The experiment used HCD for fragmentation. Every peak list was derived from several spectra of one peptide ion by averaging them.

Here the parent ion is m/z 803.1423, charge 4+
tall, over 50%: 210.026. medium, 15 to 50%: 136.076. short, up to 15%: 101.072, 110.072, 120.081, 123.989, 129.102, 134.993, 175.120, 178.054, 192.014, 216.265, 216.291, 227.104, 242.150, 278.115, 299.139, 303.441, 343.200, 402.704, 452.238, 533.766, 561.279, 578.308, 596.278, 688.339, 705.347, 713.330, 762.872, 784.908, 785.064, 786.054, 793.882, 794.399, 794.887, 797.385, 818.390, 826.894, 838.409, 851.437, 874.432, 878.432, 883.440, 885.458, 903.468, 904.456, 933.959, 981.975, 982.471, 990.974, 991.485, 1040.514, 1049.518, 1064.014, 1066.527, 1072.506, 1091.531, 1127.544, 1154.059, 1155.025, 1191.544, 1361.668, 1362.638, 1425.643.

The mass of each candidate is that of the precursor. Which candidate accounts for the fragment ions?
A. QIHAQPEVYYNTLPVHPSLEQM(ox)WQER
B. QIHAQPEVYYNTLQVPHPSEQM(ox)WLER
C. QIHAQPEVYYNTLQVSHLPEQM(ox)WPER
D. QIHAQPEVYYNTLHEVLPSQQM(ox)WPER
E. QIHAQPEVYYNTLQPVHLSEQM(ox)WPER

Option B, QIHAQPEVYYNTLQVPHPSEQM(ox)WLER. How many b and y ions does each candidate match? 14 for A, 20 for B, 17 for C, 14 for D and 17 for E.

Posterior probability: 98%
Identified fragments: 175.120 -> y1; 878.432 -> y6; 1191.544 -> y9; 596.278 -> y9^2; 1425.643 -> y11; 713.330 -> y11^2; 762.872 -> y12^2; 826.894 -> y13^2; 883.440 -> y14^2; 933.959 -> y15^2; 990.974 -> y16^2; 1072.506 -> y17^2; 1154.059 -> y18^2; 242.150 -> b2; 578.308 -> b5; 402.704 -> b7^2; 903.468 -> b8; 452.238 -> b8^2; 1066.527 -> b9; 533.766 -> b9^2; 1127.544 -> y9-CH4SO; 1361.668 -> y11-CH4SO; 794.887 -> y13-CH4SO^2; 818.390 -> y13-NH3^2; 851.437 -> y14-CH4SO^2; 874.432 -> y14-H2O^2; 981.975 -> y16-H2O^2; 982.471 -> y16-NH3^2; 1040.514 -> y17-CH4SO^2; 1064.014 -> y17-NH3^2; 561.279 -> b5-NH3; 885.458 -> b8-H2O; 1049.518 -> b9-NH3; 101.072 -> a1; 343.200 -> TLQ internal; 110.072 -> imm. H; 136.076 -> imm. Y; 904.456 -> b8 13C; 991.485 -> y16^2 13C